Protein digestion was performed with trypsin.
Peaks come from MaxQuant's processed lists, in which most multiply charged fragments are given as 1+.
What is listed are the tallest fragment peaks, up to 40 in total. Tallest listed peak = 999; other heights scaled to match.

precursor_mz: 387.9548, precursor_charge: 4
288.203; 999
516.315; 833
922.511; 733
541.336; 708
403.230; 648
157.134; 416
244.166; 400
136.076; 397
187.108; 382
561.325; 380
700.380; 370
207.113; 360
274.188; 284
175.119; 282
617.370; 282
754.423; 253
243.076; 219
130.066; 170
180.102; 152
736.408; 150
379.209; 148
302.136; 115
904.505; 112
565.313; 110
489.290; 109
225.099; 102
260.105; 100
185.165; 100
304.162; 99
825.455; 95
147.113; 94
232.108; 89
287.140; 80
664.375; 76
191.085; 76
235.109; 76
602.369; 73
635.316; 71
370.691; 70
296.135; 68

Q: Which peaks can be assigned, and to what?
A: y1 = 175.119 | y2 = 288.203 | y3 = 403.230 | y4 = 516.315 | y6 = 754.423 | y7 = 825.455 | y8 = 922.511 | y6-H2O = 736.408 | y8-H2O = 904.505 | a2 = 157.134 | int. SH = 225.099 | int. ASH = 296.135 | int. PAHTID = 635.316

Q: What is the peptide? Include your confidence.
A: ALM[+15.9949]ASHPAHTIDLR
Estimated probability: 99%

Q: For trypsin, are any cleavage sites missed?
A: None were missed.

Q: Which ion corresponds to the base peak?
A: Ion: y2. m/z: 288.203. Corresponds to the last 2 residues (LR), charge 1+.